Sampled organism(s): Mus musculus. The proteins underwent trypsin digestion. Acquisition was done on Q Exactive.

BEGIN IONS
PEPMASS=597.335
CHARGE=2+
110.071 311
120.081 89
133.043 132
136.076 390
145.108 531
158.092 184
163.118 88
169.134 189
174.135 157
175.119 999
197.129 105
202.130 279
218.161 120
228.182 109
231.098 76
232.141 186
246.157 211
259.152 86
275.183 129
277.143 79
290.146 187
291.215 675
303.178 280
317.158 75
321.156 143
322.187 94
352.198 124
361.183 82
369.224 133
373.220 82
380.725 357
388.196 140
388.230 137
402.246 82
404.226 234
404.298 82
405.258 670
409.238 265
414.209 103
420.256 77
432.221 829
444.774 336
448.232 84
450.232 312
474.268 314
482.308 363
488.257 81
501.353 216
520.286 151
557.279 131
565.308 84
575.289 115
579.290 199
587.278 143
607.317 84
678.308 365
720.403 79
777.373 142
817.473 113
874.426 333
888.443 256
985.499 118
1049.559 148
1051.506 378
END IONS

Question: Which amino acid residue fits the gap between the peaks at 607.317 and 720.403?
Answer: Here the gap is 113.086, a match for leucine or isoleucine (L/I) with its residue mass of 113.084.

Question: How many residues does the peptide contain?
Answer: Its length is 8 residues.

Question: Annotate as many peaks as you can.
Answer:
* 291.215 = y1
* 405.258 = y2
* 520.286 = y3
* 607.317 = y4
* 720.403 = y5
* 246.157 = b1
* 474.268 = b3
* 388.230 = y2-NH3
* 218.161 = a1
* 145.108 = cleaved tag

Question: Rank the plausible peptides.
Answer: (+144.10)-TIDLSN(+0.98)NK(+144.10) (0.98)

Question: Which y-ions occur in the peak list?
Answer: y1, y2, y3, y4 and y5.

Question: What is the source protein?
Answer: Leucine-rich repeat-containing protein 57 (Lrrc57, Q9D1G5), residues 42 to 49.

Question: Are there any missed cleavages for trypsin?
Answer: No missed sites.